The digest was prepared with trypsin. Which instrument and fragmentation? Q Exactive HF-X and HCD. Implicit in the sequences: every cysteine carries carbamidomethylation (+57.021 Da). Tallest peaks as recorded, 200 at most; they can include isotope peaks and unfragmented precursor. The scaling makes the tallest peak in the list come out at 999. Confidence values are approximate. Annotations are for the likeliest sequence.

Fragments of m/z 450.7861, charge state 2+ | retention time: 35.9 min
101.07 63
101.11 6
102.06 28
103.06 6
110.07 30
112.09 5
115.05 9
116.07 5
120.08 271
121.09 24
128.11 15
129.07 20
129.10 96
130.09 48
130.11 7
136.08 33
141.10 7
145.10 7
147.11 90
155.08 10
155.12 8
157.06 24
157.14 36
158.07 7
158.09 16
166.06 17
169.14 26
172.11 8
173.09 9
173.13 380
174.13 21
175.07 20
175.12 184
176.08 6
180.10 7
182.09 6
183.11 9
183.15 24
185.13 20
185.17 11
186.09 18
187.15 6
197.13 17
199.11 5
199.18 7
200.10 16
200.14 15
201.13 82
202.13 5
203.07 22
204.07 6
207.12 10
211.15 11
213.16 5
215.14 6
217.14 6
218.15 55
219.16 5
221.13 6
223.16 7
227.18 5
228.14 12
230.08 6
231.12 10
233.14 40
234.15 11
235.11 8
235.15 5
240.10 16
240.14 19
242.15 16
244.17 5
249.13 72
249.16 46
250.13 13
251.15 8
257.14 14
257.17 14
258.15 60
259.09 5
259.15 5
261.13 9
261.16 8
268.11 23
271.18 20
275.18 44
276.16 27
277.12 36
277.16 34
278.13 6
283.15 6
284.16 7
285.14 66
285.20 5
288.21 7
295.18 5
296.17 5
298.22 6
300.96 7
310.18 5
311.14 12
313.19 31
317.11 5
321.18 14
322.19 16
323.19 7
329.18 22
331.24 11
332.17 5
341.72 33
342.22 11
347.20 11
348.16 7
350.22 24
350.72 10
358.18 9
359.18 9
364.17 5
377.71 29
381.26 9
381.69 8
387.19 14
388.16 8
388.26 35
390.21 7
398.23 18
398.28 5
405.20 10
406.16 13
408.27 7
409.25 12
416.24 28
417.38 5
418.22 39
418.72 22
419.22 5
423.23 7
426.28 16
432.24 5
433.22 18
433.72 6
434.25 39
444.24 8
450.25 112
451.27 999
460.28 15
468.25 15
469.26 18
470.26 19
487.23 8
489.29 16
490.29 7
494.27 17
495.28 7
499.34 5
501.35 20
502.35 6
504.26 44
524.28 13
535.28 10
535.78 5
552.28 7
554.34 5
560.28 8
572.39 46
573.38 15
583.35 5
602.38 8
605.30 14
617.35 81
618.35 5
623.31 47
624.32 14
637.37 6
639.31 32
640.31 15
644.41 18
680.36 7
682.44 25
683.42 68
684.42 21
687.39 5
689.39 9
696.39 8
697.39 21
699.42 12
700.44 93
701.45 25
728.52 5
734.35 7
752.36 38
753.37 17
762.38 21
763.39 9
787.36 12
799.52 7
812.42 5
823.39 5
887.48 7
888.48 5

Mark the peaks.
y(1) (147.11) | y(2) (275.18) | y(3) (388.26) | y(4) (501.35) | y(5) (572.39) | y(6) (700.44) | y(7) (799.52) | b(2) (201.13) | b(3) (329.18) | y(1)-H2O (129.10) | y(1)-NH3 (130.09) | y(2)-NH3 (258.15) | y(6)-NH3 (683.42) | b(2)-H2O (183.11) | a(2) (173.13) | int ALI (298.22) | int QAL (313.19) | int QALI (426.28) | Imm-Q (101.07) | Imm-K (101.11) | y(1)-H2O isotope (130.11) | a(2) isotope (174.13) | b(2) isotope (202.13) | y(2)-NH3 isotope (259.15) | y(4) isotope (502.35) | y(6)-NH3 isotope (684.42) | y(6) isotope (701.45)

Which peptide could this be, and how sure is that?
TVQALIQK
Probability: 99%
Alternatives: none close

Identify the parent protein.
UDP-glucose 4-epimerase (RAK27_15495, A0AAW9JZH4, Carnobacterium maltaromaticum), residues 17 to 24.

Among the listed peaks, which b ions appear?
b2 and b3.